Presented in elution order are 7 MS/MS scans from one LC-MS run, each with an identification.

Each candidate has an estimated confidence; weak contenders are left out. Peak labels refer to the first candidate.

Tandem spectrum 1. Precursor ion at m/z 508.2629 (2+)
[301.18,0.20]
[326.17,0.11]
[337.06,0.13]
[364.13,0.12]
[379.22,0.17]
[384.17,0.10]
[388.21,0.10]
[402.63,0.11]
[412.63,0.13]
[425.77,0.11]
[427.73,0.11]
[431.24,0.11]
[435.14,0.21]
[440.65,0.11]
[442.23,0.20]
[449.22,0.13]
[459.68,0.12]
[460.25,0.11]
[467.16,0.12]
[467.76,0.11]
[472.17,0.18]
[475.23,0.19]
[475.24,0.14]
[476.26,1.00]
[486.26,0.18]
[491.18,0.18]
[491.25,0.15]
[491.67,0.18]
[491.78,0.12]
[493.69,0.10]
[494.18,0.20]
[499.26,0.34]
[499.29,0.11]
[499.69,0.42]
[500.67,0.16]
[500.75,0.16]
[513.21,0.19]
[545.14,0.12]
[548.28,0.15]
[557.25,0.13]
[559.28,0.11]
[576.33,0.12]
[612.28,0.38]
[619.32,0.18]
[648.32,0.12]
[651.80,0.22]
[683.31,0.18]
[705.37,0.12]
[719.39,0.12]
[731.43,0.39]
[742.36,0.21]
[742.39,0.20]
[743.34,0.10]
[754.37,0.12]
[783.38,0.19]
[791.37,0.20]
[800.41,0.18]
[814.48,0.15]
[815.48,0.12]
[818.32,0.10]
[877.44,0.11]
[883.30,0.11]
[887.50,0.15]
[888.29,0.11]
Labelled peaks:
731.43,y7
384.17,b3 +HM[+15.9949]V
513.21,b4 +E
612.28,b5 +V
683.31,b6 +A
449.22,b4-CH4SO
548.28,b5-CH4SO
619.32,b6-CH4SO
476.26,precursor-CH4SO++
499.26,precursor-H2O++
What it could be:
1. HM[+15.9949]VEVAVSK - fairly high, 90%
Modifications: oxidation on M2
Matched intensity: 28%
Bonds covered: 5 of 8
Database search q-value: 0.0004

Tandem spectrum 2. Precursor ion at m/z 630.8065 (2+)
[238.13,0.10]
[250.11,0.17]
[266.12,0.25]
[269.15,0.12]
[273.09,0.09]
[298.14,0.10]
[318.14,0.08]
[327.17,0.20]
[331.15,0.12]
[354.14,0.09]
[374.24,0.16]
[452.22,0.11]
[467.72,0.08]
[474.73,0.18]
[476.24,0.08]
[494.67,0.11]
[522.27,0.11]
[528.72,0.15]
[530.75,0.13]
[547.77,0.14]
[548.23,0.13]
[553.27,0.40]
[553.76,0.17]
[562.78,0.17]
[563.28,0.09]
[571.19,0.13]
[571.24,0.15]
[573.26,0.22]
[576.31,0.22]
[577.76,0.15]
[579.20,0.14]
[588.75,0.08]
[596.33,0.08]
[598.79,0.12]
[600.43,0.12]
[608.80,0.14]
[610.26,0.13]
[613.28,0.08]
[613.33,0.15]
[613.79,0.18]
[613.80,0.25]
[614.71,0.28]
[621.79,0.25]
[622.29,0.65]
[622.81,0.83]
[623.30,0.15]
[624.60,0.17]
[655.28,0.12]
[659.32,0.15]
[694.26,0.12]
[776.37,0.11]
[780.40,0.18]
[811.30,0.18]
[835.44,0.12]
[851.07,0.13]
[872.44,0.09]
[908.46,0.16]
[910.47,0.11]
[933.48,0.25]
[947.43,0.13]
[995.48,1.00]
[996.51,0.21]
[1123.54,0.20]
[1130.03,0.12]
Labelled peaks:
576.31,y6
780.40,y8 +GF
908.46,y9 +Q
995.48,y10 +S
1123.54,y11 +Q
266.12,b2 +HQ
553.27,y11-H2O++
553.76,y11-NH3++
238.13,a2
621.79,precursor-H2O++
622.29,precursor-NH3++
What it could be:
1. HQSQGFGSTGVR - fairly high, 90%
Modifications: none
Matched intensity: 31%
Bonds covered: 5 of 11
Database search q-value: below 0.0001

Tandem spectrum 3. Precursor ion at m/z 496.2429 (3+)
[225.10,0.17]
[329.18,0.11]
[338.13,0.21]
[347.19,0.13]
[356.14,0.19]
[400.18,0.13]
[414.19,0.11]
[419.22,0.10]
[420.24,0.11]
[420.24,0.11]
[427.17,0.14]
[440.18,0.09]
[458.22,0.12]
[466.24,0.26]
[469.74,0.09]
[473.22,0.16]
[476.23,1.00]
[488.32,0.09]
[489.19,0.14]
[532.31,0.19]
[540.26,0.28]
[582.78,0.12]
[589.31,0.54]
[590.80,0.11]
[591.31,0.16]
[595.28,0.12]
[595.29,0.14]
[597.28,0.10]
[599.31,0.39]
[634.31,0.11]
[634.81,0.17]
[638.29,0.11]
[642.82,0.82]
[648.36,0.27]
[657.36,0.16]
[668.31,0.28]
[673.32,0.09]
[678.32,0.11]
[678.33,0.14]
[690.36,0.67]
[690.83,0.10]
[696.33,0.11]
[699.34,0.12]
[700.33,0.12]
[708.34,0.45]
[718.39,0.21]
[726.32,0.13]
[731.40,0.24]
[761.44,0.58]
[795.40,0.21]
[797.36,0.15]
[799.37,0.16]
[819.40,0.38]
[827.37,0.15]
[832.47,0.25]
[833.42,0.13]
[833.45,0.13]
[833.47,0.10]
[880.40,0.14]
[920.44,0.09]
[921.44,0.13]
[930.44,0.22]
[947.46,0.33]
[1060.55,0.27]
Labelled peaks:
347.19,y3 +EAK
476.23,y4 +E
589.31,y5 +I
690.36,y6 +T
819.40,y7 +E
947.46,y8 +Q
1060.55,y9 +I
642.82,y11++ +SH
708.34,y12++ +M
427.17,b4
540.26,b5 +I
668.31,b6 +Q
797.36,b7 +E
329.18,y3-H2O
458.22,y4-H2O
930.44,y8-NH3
590.80,y10-NH3++
634.31,y11-NH3++
699.34,y12-H2O++
880.40,b8-H2O
338.13,MSH-H2O internal
356.14,MSH internal
466.24,SHIQ internal
473.22,ETIE internal
634.81,y11-NH3++ isotope
What it could be:
1. AMSHIQETIEEAK - high, 99%
Modifications: none
Matched intensity: 55%
Bonds covered: 9 of 12
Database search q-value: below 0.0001

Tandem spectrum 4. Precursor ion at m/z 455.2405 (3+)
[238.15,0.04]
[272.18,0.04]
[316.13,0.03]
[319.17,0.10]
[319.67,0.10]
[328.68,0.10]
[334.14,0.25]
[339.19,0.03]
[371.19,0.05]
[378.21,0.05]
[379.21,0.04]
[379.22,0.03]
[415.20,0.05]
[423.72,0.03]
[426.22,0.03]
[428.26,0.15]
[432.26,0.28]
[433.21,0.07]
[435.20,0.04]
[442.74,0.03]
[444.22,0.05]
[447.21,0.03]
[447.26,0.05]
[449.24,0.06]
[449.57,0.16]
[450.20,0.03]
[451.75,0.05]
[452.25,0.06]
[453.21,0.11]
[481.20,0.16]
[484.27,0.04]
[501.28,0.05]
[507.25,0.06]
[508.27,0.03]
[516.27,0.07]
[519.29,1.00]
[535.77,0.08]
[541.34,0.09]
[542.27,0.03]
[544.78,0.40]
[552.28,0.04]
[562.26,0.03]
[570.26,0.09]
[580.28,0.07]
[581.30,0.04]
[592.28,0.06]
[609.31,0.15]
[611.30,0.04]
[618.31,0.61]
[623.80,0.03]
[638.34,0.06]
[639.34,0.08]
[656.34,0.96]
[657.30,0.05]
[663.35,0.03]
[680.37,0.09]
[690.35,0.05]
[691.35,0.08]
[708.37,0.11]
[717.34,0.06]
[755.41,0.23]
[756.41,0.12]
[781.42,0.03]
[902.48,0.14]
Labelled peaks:
319.17,y3 +SGR
432.26,y4 +L
519.29,y5 +S
656.34,y6 +H
328.68,y6++
755.41,y7 +V
378.21,y7++
902.48,y8 +F
451.75,y8++
516.27,y9++ +E
544.78,y10++ +G
618.31,y11++ +F
609.31,b5
708.37,b6 +V
501.28,y5-H2O
638.34,y6-H2O
319.67,y6-H2O++
442.74,y8-H2O++
507.25,y9-H2O++
535.77,y10-H2O++
444.22,b4-H2O
592.28,b5-NH3
690.35,b6-H2O
691.35,b6-NH3
581.30,a5
680.37,a6
449.24,precursor-H2O+++
449.57,precursor-NH3+++
316.13,FGE-H2O internal
334.14,FGE internal
433.21,GEFV internal
481.20,FGEF internal
What it could be:
1. KFGEFVHSLSGR - high, 99%
Modifications: none
Matched intensity: 78%
Bonds covered: 9 of 11
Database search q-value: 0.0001

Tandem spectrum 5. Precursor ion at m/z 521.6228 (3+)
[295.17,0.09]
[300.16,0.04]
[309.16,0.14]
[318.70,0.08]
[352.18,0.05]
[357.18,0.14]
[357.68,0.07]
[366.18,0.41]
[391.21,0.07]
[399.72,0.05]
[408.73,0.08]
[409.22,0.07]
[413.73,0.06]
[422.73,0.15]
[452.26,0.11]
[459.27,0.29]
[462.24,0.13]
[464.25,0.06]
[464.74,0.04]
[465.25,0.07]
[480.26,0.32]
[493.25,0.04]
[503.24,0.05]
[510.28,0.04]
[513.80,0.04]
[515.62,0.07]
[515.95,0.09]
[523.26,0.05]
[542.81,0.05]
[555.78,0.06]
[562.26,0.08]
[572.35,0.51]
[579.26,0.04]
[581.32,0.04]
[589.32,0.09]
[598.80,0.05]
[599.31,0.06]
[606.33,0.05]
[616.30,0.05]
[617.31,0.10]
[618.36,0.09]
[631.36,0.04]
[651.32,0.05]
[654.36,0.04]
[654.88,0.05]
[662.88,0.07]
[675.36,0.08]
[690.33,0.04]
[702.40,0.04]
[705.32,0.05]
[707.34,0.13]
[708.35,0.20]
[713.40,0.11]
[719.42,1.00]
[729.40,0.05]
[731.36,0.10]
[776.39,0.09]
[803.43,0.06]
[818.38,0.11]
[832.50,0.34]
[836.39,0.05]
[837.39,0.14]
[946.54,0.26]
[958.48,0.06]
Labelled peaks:
459.27,y4
572.35,y5 +L
719.42,y6 +F
832.50,y7 +I
946.54,y8 +N
606.33,y11++ +GAH
662.88,y12++ +I
713.40,y13++ +T
409.22,b4
480.26,b5 +A
617.31,b6 +H
309.16,b6++
731.36,b7 +N
366.18,b7++
422.73,b8++ +I
581.32,b11++ +FLG
702.40,y6-NH3
654.36,y12-NH3++
391.21,b4-H2O
462.24,b5-H2O
599.31,b6-H2O
300.16,b6-H2O++
357.18,b7-H2O++
452.26,a5
589.32,a6
515.62,precursor-H2O+++
515.95,precursor-NH3+++
What it could be:
1. HTIGAHNIFLGQVR - high, 99%
Modifications: none
Matched intensity: 66%
Bonds covered: 11 of 13
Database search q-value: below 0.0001

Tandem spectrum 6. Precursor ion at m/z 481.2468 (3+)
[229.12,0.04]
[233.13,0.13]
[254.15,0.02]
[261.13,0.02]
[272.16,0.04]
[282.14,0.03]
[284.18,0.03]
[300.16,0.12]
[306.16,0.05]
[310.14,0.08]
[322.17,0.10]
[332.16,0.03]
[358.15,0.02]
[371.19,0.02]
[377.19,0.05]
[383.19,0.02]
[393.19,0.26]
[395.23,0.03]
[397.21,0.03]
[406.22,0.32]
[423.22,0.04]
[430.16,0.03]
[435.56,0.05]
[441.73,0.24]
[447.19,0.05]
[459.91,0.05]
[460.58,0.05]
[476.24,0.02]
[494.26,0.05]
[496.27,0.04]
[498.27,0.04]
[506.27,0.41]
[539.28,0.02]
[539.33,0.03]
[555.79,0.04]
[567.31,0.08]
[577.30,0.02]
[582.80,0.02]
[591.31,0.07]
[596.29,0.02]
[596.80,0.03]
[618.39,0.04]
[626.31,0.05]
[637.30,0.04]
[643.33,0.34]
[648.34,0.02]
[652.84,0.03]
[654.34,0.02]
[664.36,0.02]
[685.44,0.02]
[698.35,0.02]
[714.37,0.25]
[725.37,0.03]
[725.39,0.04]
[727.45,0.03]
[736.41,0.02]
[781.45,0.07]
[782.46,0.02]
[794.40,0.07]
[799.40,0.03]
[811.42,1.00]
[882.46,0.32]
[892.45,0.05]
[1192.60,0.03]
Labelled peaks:
306.16,y2 +MR
393.19,y3 +S
506.27,y4 +I
643.33,y5 +H
322.17,y5++
714.37,y6 +A
811.42,y7 +P
406.22,y7++
882.46,y8 +A
441.73,y8++
498.27,y9++ +I
555.79,y10++ +D
591.31,y11++ +A
261.13,b2 +M[+15.9949]I
332.16,b3 +A
447.19,b4 +D
799.40,b8
626.31,y5-NH3
794.40,y7-NH3
397.21,y7-H2O++
383.19,b4-CH4SO
496.27,b5-CH4SO
567.31,b6-CH4SO
233.13,a2
459.91,precursor-CH4SO+++
229.12,DI internal
300.16,IAD internal
377.19,APAH internal
What it could be:
1. M[+15.9949]IADIAPAHISMR - high, 99%
Modifications: oxidation on M1
Matched intensity: 79%
Bonds covered: 10 of 12
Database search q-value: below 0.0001

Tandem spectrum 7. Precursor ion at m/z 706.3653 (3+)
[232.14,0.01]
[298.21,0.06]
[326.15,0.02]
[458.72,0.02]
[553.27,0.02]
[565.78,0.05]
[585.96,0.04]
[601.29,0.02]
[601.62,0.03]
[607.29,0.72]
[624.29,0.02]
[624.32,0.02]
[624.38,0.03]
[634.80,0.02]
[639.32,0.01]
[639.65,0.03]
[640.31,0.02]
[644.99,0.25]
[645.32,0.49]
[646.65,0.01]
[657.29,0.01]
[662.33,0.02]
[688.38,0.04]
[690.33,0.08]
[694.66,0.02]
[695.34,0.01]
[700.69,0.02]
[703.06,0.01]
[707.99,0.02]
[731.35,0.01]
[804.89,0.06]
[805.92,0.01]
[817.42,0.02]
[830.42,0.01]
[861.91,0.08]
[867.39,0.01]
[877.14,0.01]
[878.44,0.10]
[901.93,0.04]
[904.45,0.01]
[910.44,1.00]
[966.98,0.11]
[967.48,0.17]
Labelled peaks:
232.14,y2 +GR
688.38,y6
817.42,y7 +E
904.45,y8 +S
565.78,y10++ +PE
804.89,y14++
861.91,y15++ +N
910.44,y16++ +P
607.29,y16+++
966.98,y17++ +I
644.99,y17+++
298.21,b3 +AII
624.38,y6-CH4SO
878.44,y16-CH4SO++
901.93,y16-NH3++
700.69,precursor-NH3+++
326.15,PNN internal
553.27,PNNIN internal
690.33,PNNINH internal
645.32,y17+++ isotope
967.48,y17++ isotope
What it could be:
1. AIIPNNINHPESEPM[+15.9949]IVGR - high, 99%
Modifications: oxidation on M15
Matched intensity: 90%
Bonds covered: 9 of 18
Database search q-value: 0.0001

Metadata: In terms of species, the sample is from Flavobacterium sp. F52. The sample: material: whole cells; medium: minimal A medium with glucose. The peptides come from proteins digested with trypsin. Acquisition instrument: Orbitrap Fusion.